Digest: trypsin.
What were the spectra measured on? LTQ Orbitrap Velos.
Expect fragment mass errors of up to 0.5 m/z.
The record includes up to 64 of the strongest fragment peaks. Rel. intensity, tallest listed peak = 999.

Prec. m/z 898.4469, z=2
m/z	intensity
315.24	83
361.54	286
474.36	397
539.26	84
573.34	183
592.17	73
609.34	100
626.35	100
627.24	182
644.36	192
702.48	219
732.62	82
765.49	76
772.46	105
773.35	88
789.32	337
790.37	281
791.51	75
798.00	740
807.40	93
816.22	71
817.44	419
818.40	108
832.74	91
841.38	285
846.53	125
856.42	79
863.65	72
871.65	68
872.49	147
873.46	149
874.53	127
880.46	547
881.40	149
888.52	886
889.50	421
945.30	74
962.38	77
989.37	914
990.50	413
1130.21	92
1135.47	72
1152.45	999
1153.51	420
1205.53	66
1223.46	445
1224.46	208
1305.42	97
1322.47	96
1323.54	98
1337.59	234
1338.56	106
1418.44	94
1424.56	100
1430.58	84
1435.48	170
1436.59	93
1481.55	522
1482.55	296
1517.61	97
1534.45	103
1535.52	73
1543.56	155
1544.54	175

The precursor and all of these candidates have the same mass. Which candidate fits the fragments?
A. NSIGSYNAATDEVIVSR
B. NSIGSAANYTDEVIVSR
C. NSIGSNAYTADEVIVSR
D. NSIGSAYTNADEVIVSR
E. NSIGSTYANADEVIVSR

Choice C, NSIGSNAYTADEVIVSR. The number of matched b and y ions is 17 for A, 15 for B, 20 for C, 16 for D and 16 for E.

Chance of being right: 0.99
Annotation:
b3: 315.24
y4: 474.36
y5 or b6: 573.34
b7-H2O: 626.35
b7-NH3: 627.24
b7: 644.36
y6: 702.48
b8-H2O: 789.32
y15++: 798.00
b8: 807.40
y7: 817.44
y7 13C: 818.40
y16++: 841.38
y8-NH3: 871.65
y8: 888.52
b10-NH3: 962.38
y9: 989.37
y9 13C: 990.50
y10-NH3: 1135.47
y10: 1152.45
y10 13C: 1153.51
y11 or b12: 1223.46
b13-NH3: 1305.42
b13: 1322.47
b13 13C: 1323.54
y12: 1337.59
y12 13C: 1338.56
y13: 1424.56
b14: 1435.48
b14 13C: 1436.59
y14: 1481.55
y14 13C: 1482.55
b15-NH3: 1517.61